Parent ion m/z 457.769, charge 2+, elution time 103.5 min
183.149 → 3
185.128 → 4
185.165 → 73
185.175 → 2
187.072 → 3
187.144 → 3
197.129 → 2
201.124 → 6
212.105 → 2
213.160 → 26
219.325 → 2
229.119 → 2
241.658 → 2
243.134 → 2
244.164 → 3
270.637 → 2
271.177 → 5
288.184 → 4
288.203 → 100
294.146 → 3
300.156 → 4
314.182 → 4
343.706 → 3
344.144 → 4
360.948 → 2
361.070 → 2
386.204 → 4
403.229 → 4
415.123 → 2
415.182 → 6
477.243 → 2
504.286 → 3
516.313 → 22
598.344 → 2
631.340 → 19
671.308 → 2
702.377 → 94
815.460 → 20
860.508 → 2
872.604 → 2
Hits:
1) VLADLDLR	0.99
PTMs: none; Calculated monoisotopic mass: 913.5233 Da; Cleavages seen: 6 of 7; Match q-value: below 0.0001; Source protein: Small ribosomal subunit protein uS15 (rpsO, Q8KFS7); Residues: 81-88; Taxon: Chlorobaculum tepidum; Observed mass: 913.523 Da; Order taken from the database: L7-R8
Matched peaks:
| m/z | ion |
|---|---|
| 288.203 | y2 |
| 403.229 | y3 |
| 516.313 | y4 |
| 631.340 | y5 |
| 702.377 | y6 |
| 815.460 | y7 |
| 213.160 | b2 |
| 271.177 | y2-NH3 |
| 386.204 | y3-NH3 |
| 185.165 | a2 |
| 185.128 | internal LA |
| 187.072 | internal AD |
| 201.124 | internal DL-CO |
| 229.119 | internal DL |
| 300.156 | internal LAD |
| 344.144 | internal DLD |
| 415.182 | internal ADLD |

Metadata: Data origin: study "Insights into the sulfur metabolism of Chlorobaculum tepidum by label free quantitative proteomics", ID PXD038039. Sample: Chlorobaculum tepidum TLS. The sample: material: whole cell lysate; time: 40 hours post incubation. Cleaved with trypsin. Fragmentation used: HCD.